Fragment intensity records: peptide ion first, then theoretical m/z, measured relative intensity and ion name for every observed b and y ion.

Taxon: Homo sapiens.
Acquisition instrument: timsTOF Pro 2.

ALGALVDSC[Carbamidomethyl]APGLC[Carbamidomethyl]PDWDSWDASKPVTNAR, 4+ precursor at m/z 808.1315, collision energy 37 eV
242.150 (int. 0.472) <b(3)>
313.187 (int. 1.000) <b(4)>
329.188 (int. 0.639) <y(6)(2+)>
426.271 (int. 0.259) <b(5)>
461.247 (int. 0.621) <y(4)>
472.270 (int. 0.472) <y(9)(2+)>
525.340 (int. 0.907) <b(6)>
529.783 (int. 0.537) <y(10)(2+)>
640.366 (int. 0.259) <b(7)>
657.368 (int. 0.907) <y(6)>
666.339 (int. 0.611) <y(12)(2+)>
723.852 (int. 0.333) <y(13)(2+)>
727.398 (int. 0.222) <b(8)>
785.463 (int. 0.204) <y(7)>
816.892 (int. 0.454) <y(14)(2+)>
872.495 (int. 0.093) <y(8)>
874.405 (int. 0.611) <y(15)(2+)>
887.429 (int. 0.343) <b(9)>
922.932 (int. 0.389) <y(16)(2+)>
943.532 (int. 0.278) <y(9)>
958.466 (int. 0.250) <b(10)>
1002.947 (int. 0.657) <y(17)(2+)>
1058.559 (int. 0.269) <y(10)>
1088.000 (int. 0.417) <y(19)(2+)>
1112.541 (int. 0.287) <b(12)>
1136.526 (int. 0.685) <y(20)(2+)>
1225.625 (int. 0.380) <b(13)>
1244.638 (int. 0.102) <y(11)>
1385.655 (int. 0.324) <b(14)>
1632.776 (int. 0.213) <y(14)>

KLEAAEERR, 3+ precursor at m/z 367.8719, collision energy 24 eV
230.635 (int. 0.341) <y(3)(2+)>
295.156 (int. 0.314) <y(4)(2+)>
330.675 (int. 0.131) <y(5)(2+)>
331.220 (int. 0.227) <y(2)>
366.193 (int. 0.389) <y(6)(2+)>
430.715 (int. 1.000) <y(7)(2+)>
460.263 (int. 0.157) <y(3)>
487.257 (int. 0.620) <y(8)(2+)>
589.305 (int. 0.048) <y(4)>
642.346 (int. 0.096) <b(6)>
660.342 (int. 0.367) <y(5)>
731.379 (int. 0.109) <y(6)>
771.388 (int. 0.114) <b(7)>
860.422 (int. 0.114) <y(7)>

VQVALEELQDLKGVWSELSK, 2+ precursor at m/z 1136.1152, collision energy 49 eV
347.229 (int. 0.308) <y(3)>
398.240 (int. 0.372) <b(4)>
476.271 (int. 1.000) <y(4)>
511.324 (int. 0.179) <b(5)>
749.383 (int. 0.346) <y(6)>
769.409 (int. 0.321) <b(7)>
848.451 (int. 0.308) <y(7)>
1125.579 (int. 0.154) <b(10)>
1261.679 (int. 0.321) <y(11)>
1423.779 (int. 0.141) <b(13)>
1502.821 (int. 0.269) <y(13)>
1522.848 (int. 0.526) <b(14)>
1631.864 (int. 0.474) <y(14)>

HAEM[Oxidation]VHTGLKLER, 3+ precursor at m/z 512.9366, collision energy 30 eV
358.227 (int. 0.540) <y(6)(2+)>
417.246 (int. 0.667) <y(3)>
485.181 (int. 0.793) <b(4)>
545.341 (int. 0.254) <y(4)>
584.250 (int. 0.428) <b(5)>
658.425 (int. 0.667) <y(5)>
700.372 (int. 0.714) <y(12)(2+)>
715.446 (int. 0.397) <y(6)>
816.494 (int. 0.175) <y(7)>
953.553 (int. 0.365) <y(8)>
1052.621 (int. 1.000) <y(9)>

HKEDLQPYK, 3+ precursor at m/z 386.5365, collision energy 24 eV
310.176 (int. 0.593) <y(2)>
395.204 (int. 0.864) <b(3)>
407.229 (int. 0.390) <y(3)>
506.248 (int. 0.186) <b(8)(2+)>
510.231 (int. 0.186) <b(4)>
623.315 (int. 1.000) <b(5)>
751.373 (int. 0.729) <b(6)>

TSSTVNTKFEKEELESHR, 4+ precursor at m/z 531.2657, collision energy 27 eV
321.172 (int. 0.436) <y(5)(2+)>
377.167 (int. 0.242) <b(4)>
399.210 (int. 0.791) <y(3)>
514.262 (int. 0.968) <y(8)(2+)>
528.253 (int. 1.000) <y(4)>
548.269 (int. 0.387) <b(10)(2+)>
590.278 (int. 0.532) <b(6)>
641.337 (int. 0.742) <y(5)>
716.365 (int. 0.661) <y(11)(2+)>
770.379 (int. 0.855) <y(6)>
823.910 (int. 0.709) <y(13)(2+)>
873.444 (int. 0.403) <y(14)(2+)>
899.422 (int. 0.177) <y(7)>
923.968 (int. 0.403) <y(15)(2+)>
1027.517 (int. 0.855) <y(8)>
1156.559 (int. 0.339) <y(9)>
1303.628 (int. 0.161) <y(10)>
1431.723 (int. 0.161) <y(11)>

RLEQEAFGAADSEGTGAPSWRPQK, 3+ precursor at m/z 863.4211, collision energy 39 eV
328.672 (int. 0.500) <b(5)(2+)>
372.224 (int. 0.418) <y(3)>
399.235 (int. 0.255) <b(3)>
401.222 (int. 0.541) <y(6)(2+)>
449.748 (int. 0.929) <y(7)(2+)>
466.235 (int. 0.561) <b(8)(2+)>
485.267 (int. 0.561) <y(8)(2+)>
501.754 (int. 0.735) <b(9)(2+)>
513.778 (int. 0.959) <y(9)(2+)>
527.294 (int. 0.357) <b(4)>
528.325 (int. 0.255) <y(4)>
537.272 (int. 0.255) <b(10)(2+)>
564.301 (int. 0.592) <y(10)(2+)>
592.812 (int. 0.296) <y(11)(2+)>
594.786 (int. 0.377) <b(11)(2+)>
638.302 (int. 0.102) <b(12)(2+)>
656.336 (int. 0.469) <b(5)>
657.333 (int. 0.551) <y(12)(2+)>
700.849 (int. 0.398) <y(13)(2+)>
702.823 (int. 0.286) <b(13)(2+)>
714.405 (int. 0.306) <y(5)>
727.373 (int. 0.694) <b(6)>
758.363 (int. 0.102) <y(14)(2+)>
781.858 (int. 0.500) <b(15)(2+)>
801.437 (int. 0.296) <y(6)>
810.368 (int. 0.612) <b(16)(2+)>
845.887 (int. 0.275) <b(17)(2+)>
857.911 (int. 0.275) <y(17)(2+)>
874.442 (int. 0.490) <b(7)>
898.489 (int. 1.000) <y(7)>
931.445 (int. 0.204) <y(18)(2+)>
931.463 (int. 0.408) <b(8)>
966.964 (int. 0.388) <y(19)(2+)>
969.526 (int. 0.531) <y(8)>
1002.500 (int. 0.633) <b(9)>
1026.548 (int. 0.500) <y(9)>
1073.537 (int. 0.469) <b(10)>
1109.020 (int. 0.102) <b(21)(2+)>
1127.596 (int. 0.490) <y(10)>
1184.617 (int. 0.143) <y(11)>
1188.564 (int. 0.623) <b(11)>
1221.575 (int. 0.224) <b(23)(2+)>
1275.596 (int. 0.377) <b(12)>
1313.660 (int. 0.102) <y(12)>
1400.692 (int. 0.377) <y(13)>
1404.639 (int. 0.112) <b(13)>
1461.661 (int. 0.214) <b(14)>
1515.719 (int. 0.449) <y(14)>
1562.708 (int. 0.112) <b(15)>
1586.756 (int. 0.102) <y(15)>
1690.767 (int. 0.184) <b(17)>

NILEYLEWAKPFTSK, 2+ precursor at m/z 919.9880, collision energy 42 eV
228.134 (int. 0.723) <b(2)>
234.145 (int. 0.475) <y(2)>
335.193 (int. 0.703) <y(3)>
341.218 (int. 1.000) <b(3)>
470.261 (int. 0.634) <b(4)>
482.261 (int. 0.109) <y(4)>
579.314 (int. 0.891) <y(5)>
633.324 (int. 0.396) <b(5)>
707.409 (int. 0.346) <y(6)>
746.408 (int. 0.099) <b(6)>
778.446 (int. 0.277) <y(7)>
875.451 (int. 0.238) <b(7)>
964.525 (int. 0.356) <y(8)>
1061.530 (int. 0.307) <b(8)>
1093.568 (int. 0.109) <y(9)>
1132.567 (int. 0.208) <b(9)>
1206.652 (int. 0.099) <y(10)>
1260.662 (int. 0.366) <b(10)>
1369.715 (int. 0.228) <y(11)>
1498.758 (int. 0.208) <y(12)>
1504.783 (int. 0.317) <b(12)>
1611.842 (int. 0.198) <y(13)>

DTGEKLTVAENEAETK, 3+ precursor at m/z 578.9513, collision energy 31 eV
377.203 (int. 0.435) <y(3)>
403.146 (int. 0.580) <b(4)>
422.724 (int. 0.362) <b(8)(2+)>
448.240 (int. 0.326) <y(4)>
546.264 (int. 0.486) <y(10)(2+)>
577.283 (int. 0.217) <y(5)>
644.325 (int. 0.283) <b(6)>
691.326 (int. 1.000) <y(6)>
745.373 (int. 0.435) <b(7)>
820.368 (int. 0.145) <y(7)>
844.441 (int. 0.246) <b(8)>
891.405 (int. 0.261) <y(8)>
915.478 (int. 0.159) <b(9)>
990.474 (int. 0.159) <y(9)>